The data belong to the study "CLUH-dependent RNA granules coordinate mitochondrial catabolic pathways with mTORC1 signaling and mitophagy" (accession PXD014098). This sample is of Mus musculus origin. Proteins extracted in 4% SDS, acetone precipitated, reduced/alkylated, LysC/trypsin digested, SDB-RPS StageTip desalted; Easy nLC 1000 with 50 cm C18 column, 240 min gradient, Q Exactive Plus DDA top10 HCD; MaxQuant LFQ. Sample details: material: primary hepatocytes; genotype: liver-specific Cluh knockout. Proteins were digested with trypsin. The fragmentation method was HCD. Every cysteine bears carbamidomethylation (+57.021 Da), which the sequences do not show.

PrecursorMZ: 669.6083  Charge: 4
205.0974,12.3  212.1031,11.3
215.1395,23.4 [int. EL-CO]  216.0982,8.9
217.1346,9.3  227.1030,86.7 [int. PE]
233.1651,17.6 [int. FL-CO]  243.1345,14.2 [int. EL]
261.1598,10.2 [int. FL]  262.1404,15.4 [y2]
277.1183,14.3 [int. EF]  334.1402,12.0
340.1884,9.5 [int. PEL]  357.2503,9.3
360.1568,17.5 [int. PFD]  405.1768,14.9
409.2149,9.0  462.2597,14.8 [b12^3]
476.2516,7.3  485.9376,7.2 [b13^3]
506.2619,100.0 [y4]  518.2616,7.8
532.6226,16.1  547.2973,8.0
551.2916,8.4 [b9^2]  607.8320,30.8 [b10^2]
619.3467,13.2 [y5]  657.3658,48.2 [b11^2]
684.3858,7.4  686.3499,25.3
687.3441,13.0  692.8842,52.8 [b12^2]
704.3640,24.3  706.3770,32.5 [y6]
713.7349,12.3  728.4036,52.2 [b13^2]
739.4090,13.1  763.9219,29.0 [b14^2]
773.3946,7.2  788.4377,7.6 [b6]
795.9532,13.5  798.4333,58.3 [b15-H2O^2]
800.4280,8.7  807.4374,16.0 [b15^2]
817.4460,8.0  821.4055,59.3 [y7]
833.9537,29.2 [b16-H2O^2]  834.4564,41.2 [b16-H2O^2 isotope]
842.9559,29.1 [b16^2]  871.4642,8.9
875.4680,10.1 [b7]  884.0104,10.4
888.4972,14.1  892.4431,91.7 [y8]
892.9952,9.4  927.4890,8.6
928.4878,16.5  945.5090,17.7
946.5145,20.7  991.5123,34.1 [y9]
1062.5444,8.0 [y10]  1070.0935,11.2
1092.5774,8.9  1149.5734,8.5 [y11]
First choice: KRNEFLSPELVAAASAVADSLPFDK
Assignment confidence: confident
Mods: none; Elemental formula: C120H191N31O38; Bonds covered: 16 of 24; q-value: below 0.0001; From protein: Small ribosomal subunit protein mS31 (Mrps31, Q61733); Protein positions: 135-159; Measured neutral mass: 2674.404 Da; Order taken from the database: K1-L6, P8-E9, P22-F23, D24-K25